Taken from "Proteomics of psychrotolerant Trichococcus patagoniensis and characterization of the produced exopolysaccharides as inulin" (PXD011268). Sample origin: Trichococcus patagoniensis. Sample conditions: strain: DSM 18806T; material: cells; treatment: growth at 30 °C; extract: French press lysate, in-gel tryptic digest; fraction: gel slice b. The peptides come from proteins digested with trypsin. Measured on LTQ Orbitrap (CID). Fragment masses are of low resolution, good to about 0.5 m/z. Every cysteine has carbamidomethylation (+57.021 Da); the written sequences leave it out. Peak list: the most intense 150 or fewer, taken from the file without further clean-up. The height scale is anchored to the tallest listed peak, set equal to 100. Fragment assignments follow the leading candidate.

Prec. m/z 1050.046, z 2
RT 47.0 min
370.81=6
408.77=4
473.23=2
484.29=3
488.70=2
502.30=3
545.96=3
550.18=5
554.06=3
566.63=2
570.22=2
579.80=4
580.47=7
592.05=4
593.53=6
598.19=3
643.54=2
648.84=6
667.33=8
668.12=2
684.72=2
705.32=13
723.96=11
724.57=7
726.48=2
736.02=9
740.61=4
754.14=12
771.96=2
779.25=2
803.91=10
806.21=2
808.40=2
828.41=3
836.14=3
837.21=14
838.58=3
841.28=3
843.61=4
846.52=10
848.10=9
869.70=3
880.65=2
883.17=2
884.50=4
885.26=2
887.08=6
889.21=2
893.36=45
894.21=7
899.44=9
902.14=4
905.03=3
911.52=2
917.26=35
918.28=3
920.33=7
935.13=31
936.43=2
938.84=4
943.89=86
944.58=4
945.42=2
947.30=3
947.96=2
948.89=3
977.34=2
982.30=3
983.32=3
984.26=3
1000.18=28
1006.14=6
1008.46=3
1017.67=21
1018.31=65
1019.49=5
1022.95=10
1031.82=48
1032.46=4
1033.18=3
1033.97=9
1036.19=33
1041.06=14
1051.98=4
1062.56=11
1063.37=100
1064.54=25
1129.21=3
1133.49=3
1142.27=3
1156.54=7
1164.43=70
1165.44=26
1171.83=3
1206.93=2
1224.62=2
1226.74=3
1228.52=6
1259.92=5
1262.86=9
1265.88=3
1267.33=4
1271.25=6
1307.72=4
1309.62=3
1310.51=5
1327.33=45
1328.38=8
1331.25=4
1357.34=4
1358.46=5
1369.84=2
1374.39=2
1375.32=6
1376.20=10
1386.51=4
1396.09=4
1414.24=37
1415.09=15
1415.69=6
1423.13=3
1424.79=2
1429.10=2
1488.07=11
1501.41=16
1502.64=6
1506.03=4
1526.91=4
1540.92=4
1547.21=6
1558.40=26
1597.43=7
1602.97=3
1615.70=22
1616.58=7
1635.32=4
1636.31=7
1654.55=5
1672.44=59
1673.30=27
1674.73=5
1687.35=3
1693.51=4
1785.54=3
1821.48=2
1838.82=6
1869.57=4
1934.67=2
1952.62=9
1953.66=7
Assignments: 598.19 [b7], 723.96 [y6], 754.14 [b9-H2O], 837.21 [y7], 893.36 [y17++], 917.26 [b10-H2O], 918.28 [b10-H2O isotope], 935.13 [b10], 943.89 [y18++], 1018.31 [b11-H2O], 1019.49 [b11-H2O isotope], 1036.19 [b11], 1041.06 [prec-H2O++], 1063.37 [y9], 1064.54 [y9 isotope], 1164.43 [y10], 1165.44 [y10 isotope], 1327.33 [y11], 1328.38 [y11 isotope], 1357.34 [b14-H2O], 1375.32 [b14], 1414.24 [y12], 1415.09 [y12 isotope], 1501.41 [y13], 1558.40 [y14], 1597.43 [y15-H2O], 1615.70 [y15], 1616.58 [y15 isotope], 1654.55 [y16-H2O], 1672.44 [y16], 1673.30 [y16 isotope], 1785.54 [y17], 1821.48 [b18-H2O], 1869.57 [y18-NH3], 1934.67 [b19-H2O], 1952.62 [b19], 1953.66 [b19 isotope]
Proposed peptides:
#1 IVTIGGGSSYTPELMEGFIK: 0.99
Modifications: none
Bond coverage: 13 of 19
Source protein: 6-phospho-beta-glucosidase (C8U37_11279, A0A2T5IIZ9)
Residues: 7-26
Taxon: Trichococcus patagoniensis
Residues the ladder does not order: I1-V2, P12-E13, M15-I19